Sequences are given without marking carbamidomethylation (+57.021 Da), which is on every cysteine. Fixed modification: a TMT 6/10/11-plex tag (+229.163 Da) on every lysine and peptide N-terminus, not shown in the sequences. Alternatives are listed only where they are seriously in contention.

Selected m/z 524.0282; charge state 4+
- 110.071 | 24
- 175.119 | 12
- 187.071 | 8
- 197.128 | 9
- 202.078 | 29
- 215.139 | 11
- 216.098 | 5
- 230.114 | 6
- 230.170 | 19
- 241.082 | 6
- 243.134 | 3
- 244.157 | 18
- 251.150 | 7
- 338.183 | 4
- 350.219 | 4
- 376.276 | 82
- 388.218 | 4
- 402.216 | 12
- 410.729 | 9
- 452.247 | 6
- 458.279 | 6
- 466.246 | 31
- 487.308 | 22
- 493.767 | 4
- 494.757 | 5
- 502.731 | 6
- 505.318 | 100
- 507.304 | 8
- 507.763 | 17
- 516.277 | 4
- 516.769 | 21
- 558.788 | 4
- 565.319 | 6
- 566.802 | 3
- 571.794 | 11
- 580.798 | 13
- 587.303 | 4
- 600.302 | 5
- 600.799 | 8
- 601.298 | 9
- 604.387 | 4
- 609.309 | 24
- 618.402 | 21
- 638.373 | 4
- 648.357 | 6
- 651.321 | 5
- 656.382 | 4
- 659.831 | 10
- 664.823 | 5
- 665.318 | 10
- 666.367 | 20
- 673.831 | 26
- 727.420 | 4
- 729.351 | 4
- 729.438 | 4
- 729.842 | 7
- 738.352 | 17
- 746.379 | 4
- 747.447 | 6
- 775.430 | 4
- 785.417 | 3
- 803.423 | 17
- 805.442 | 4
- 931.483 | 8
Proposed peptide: YATTHQTQGEELEK [high]
Modifications: only the fixed ones | Elemental formula: C85[13C]8H147N21[15N]2O31 | Monoisotopic mass: 2092.0842 Da | Intensity explained: 78% | Bond coverage: 11 of 13 | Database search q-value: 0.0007 | Neutral mass: 2092.084 Da | Order not shown by the fragments: Y1-T3
Fragment ions:
- 110.071 | 24 "Imm-H"
- 175.119 | 12 "?"
- 187.071 | 8 "internal-GE"
- 197.128 | 9 "?"
- 202.078 | 29 "?"
- 215.139 | 11 "internal-EL-28"
- 216.098 | 5 "?"
- 230.114 | 6 "internal-QT"
- 230.170 | 19 "whole tag"
- 241.082 | 6 "?"
- 243.134 | 3 "internal-EL"
- 244.157 | 18 "y2-18^2"
- 251.150 | 7 "?"
- 338.183 | 4 "?"
- 350.219 | 4 "?"
- 376.276 | 82 "y1"
- 388.218 | 4 "?"
- 402.216 | 12 "b5^2"
- 410.729 | 9 "?"
- 452.247 | 6 "?"
- 458.279 | 6 "?"
- 466.246 | 31 "b6^2"
- 487.308 | 22 "y2-18"
- 493.767 | 4 "?"
- 494.757 | 5 "?"
- 502.731 | 6 "?"
- 505.318 | 100 "y2"
- 507.304 | 8 "?"
- 507.763 | 17 "b7-18^2"
- 516.277 | 4 "?"
- 516.769 | 21 "b7^2"
- 558.788 | 4 "?"
- 565.319 | 6 "b3"
- 566.802 | 3 "?"
- 571.794 | 11 "b8-18^2"
- 580.798 | 13 "b8^2"
- 587.303 | 4 "?"
- 600.302 | 5 "b9-18^2"
- 600.799 | 8 "b9-17^2"
- 601.298 | 9 "b9-17^2 13C"
- 604.387 | 4 "?"
- 609.309 | 24 "b9^2"
- 618.402 | 21 "y3"
- 638.373 | 4 "a4"
- 648.357 | 6 "b4-18"
- 651.321 | 5 "?"
- 656.382 | 4 "?"
- 659.831 | 10 "?"
- 664.823 | 5 "b10-18^2"
- 665.318 | 10 "b10-17^2"
- 666.367 | 20 "b4"
- 673.831 | 26 "b10^2"
- 727.420 | 4 "?"
- 729.351 | 4 "b11-18^2"
- 729.438 | 4 "y4-18"
- 729.842 | 7 "b11-17^2"
- 738.352 | 17 "b11^2"
- 746.379 | 4 "?"
- 747.447 | 6 "y4"
- 775.430 | 4 "a5"
- 785.417 | 3 "b5-18"
- 803.423 | 17 "b5"
- 805.442 | 4 "?"
- 931.483 | 8 "b6"

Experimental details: The sample is from Chryseobacterium sp. P567. Recorded for this sample: strain: WX1; material: cells; time: 24 h; medium: doxycycline degradation medium. The digestion used trypsin. The peptide ions were fragmented by HCD; the mass spectrometer was Orbitrap Exploris 480.